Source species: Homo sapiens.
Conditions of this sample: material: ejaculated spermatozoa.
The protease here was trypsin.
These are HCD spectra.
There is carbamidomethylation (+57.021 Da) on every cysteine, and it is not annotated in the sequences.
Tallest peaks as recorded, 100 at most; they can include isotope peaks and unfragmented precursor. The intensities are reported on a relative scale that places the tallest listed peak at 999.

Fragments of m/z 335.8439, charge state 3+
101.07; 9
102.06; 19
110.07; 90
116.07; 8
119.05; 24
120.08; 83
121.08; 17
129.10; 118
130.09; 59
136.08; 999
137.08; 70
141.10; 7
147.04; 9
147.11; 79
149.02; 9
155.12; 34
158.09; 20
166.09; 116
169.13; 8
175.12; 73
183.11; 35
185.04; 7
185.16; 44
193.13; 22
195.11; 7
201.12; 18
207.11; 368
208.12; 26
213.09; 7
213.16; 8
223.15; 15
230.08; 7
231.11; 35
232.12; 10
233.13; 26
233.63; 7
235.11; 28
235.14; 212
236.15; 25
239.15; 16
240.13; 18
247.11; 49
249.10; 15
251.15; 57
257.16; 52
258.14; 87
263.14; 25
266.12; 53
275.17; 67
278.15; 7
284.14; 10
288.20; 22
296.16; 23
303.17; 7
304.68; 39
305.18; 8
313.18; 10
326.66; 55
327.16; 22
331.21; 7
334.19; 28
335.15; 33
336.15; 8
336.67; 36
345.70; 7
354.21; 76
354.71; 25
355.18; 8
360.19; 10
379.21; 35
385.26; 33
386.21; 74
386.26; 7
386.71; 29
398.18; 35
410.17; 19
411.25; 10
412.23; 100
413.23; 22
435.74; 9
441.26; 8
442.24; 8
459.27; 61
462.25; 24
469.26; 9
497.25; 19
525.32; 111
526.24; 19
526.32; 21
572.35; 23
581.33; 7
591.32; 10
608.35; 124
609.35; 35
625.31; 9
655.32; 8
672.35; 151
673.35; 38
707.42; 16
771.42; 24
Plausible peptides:
1) AYVM[Oxidation]LHQK (confidence 99%)
Mods: oxidation on M4; Elemental formula: C45H72N12O12S; Monoisotopic mass: 1004.5113 Da; From protein: Zona pellucida-binding protein 1 (ZPBP, Q9BS86); Residues: 72-79; Measured neutral mass: 1004.510 Da; Stretches of unproven order: A1-Y2
Fragment matches: y1+ (147.11), y2+ (275.17), y3+ (412.23), y4+ (525.32), y5+ (672.35), y6+ (771.42), y6++ (386.21), b2+ (235.11), y1-H2O+ (129.10), y1-NH3+ (130.09), y2-H2O+ (257.16), y2-NH3+ (258.14), y5-CH4SO+ (608.35), y5-NH3+ (655.32), y6-CH4SO+ (707.42), y6-CH4SO++ (354.21), a2+ (207.11), internal LH-CO (223.15), internal YV-CO (235.14), internal VM[Oxidation] (247.11), internal LH (251.15), internal YV (263.14), internal HQ (266.12), internal VM[Oxidation]L (360.19), internal LHQ (379.21), internal M[Oxidation]LH (398.18), internal YVM[Oxidation] (410.17), internal VM[Oxidation]LH (497.25), internal M[Oxidation]LHQ (526.24), imm Q (101.07), imm H (110.07), imm Y (136.08), imm Y isotope (137.08), a2+ isotope (208.12), internal YV-CO isotope (236.15), y6-CH4SO++ isotope (354.71), y6++ isotope (386.71), y3+ isotope (413.23), y4+ isotope (526.32), y5-CH4SO+ isotope (609.35), y5+ isotope (673.35)